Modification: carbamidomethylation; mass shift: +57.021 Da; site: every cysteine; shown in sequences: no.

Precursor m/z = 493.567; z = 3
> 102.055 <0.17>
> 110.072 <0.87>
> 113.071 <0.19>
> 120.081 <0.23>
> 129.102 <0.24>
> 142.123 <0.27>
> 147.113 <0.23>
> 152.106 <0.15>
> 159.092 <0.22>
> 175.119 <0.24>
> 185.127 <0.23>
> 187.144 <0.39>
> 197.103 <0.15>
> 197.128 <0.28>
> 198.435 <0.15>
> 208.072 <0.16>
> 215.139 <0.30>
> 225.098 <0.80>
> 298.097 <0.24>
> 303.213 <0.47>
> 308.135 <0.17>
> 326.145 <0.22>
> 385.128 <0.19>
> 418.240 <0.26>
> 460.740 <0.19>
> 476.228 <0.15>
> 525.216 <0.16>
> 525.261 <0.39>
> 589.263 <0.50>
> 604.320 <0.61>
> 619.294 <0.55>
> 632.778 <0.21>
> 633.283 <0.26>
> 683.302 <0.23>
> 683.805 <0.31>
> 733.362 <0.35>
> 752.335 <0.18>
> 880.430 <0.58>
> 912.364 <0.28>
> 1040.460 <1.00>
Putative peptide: LTSHCFEWDRK
ID confidence: confident, 99%
Alternatives: none in contention
Cleavages seen: 10 of 10 | Protein: Disks large-associated protein 5 (DLGAP5, Q15398) | Neutral mass: 1477.679 Da
Matched peaks:
imm. E 102.055
imm. H 110.072
imm. F 120.081
y1-H2O 129.102
y1 147.113
imm. W 159.092
a2 187.144
internal SH-CO 197.103
b2-H2O 197.128
b2 215.139
internal SH 225.098
internal HC 298.097
y2 303.213
internal TSH-H2O 308.135
internal TSH 326.145
internal SHC 385.128
y3 418.240
y8 2+ 589.263
y4 604.320
y9 2+ 632.778
y9 2+ isotope 633.283
y10 2+ 683.302
y10 2+ isotope 683.805
y5 733.362
y6 880.430
y7 1040.460

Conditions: Sample: Homo sapiens. Recorded for this sample: strain: HEK293; material: cells; extract: total proteome; method: SILAC labelling; fraction: 09. The proteins were cleaved with trypsin. Fragmentation mode: HCD.